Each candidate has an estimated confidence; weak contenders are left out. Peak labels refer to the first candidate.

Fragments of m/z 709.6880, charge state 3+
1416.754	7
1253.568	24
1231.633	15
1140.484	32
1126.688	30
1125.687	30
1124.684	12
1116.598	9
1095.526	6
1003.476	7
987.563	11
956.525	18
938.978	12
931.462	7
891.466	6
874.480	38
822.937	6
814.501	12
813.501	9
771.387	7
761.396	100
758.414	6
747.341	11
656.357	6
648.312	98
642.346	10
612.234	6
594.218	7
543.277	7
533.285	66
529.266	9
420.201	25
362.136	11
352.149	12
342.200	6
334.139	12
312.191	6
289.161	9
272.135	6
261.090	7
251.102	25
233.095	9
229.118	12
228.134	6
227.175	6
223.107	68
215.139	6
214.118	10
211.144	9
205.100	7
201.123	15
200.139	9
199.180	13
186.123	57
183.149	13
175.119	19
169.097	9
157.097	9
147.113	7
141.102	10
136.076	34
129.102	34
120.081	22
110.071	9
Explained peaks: 175.119 y1 +R, 289.161 y2 +N, 420.201 y3 +M, 533.285 y4 +L, 648.312 y5 +D, 761.396 y6 +L, 874.480 y7 +I, 987.563 y8 +L, 1116.598 y9 +E, 1231.633 y10 +D, 1416.754 y12 +GK, 758.414 y13++ +V, 822.937 y14++ +E, 938.978 y16++ +TM, 251.102 b2 +SY, 352.149 b3 +T, 612.234 b5 +ME, 1140.484 b10, 1253.568 b11 +L, 272.135 y2-NH3, 334.139 b3-H2O, 594.218 b5-H2O, 223.107 a2, 129.102 int(VG-CO), 157.097 int(VG), 186.123 int(GK), 199.180 int(LI-CO), 201.123 int(EV-CO), 205.100 int(TM-CO), 227.175 int(LI), 229.118 int(EV), 233.095 int(TM), 261.090 int(ME), 342.200 int(ILD), 362.136 int(TME), 136.076 imm(Y)
Proposed peptide: SYTMEVGKDELILDLMNR
Confidence: 0.99
Close rivals: none found
Chemical formula: C91H151N23O31S2
Monoisotopic mass: 2126.0388 Da
Error: +1.6 ppm
Explained intensity: 73%
Cleavages seen: 15 of 17
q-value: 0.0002
Observed mass: 2126.042 Da

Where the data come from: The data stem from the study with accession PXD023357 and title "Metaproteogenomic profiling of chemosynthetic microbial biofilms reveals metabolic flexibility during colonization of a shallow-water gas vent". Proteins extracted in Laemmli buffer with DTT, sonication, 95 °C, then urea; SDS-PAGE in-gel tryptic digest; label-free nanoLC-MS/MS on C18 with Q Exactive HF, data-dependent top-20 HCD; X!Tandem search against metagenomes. The enzyme used for digestion was trypsin.